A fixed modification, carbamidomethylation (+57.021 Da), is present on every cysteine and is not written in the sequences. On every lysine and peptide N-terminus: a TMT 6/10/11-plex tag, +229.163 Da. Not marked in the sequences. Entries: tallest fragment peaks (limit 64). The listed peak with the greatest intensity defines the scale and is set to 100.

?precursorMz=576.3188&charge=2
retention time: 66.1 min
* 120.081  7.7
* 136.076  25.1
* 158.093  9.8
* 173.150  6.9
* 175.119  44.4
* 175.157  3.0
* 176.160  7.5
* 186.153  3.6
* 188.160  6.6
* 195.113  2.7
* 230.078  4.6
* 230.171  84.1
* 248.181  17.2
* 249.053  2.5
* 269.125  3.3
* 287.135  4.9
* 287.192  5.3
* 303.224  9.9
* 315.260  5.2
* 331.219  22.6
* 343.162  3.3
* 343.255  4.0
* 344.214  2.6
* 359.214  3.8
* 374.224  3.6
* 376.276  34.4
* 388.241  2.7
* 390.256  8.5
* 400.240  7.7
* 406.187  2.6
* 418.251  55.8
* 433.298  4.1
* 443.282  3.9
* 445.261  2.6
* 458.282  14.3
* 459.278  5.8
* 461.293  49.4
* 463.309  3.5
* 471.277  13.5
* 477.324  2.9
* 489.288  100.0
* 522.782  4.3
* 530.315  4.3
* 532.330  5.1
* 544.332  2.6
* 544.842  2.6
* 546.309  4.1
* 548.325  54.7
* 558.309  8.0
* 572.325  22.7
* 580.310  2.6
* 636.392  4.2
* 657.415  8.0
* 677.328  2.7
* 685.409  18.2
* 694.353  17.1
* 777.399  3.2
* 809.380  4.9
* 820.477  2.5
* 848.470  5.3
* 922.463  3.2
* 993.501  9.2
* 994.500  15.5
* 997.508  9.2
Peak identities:
230.171  tag ion
175.119  y1
136.076  imm Y
572.325  b3
685.409  b4
694.353  y5
458.282  b2
158.093  y1-17
657.415  a4
848.470  b5
315.260  a1
809.380  y6
287.135  y2-17
343.255  b1
343.162  internal DNL
677.328  y5-17
544.332  a3
580.310  y4
820.477  a5
Sequence: IDNLYER 99%
Modifications: only the fixed ones | Precursor error: +3.9 ppm | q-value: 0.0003 | Protein: SLIT-ROBO Rho GTPase-activating protein 1 (Srgap1, Q91Z69) | Protein positions: 583-589 | Neutral mass: 1150.623 Da

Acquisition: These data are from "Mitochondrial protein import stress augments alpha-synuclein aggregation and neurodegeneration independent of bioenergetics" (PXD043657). Taxonomy: Mus musculus. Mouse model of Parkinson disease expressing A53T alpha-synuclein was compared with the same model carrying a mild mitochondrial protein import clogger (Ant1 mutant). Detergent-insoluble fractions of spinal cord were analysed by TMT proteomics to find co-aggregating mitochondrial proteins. Experimental condition: material: spinal cord, Triton X-100 insoluble fraction; extract: 0.5% Triton X-100 insoluble fraction. The digestion used trypsin. The mass spectrometer used for acquisition was Orbitrap Fusion Lumos.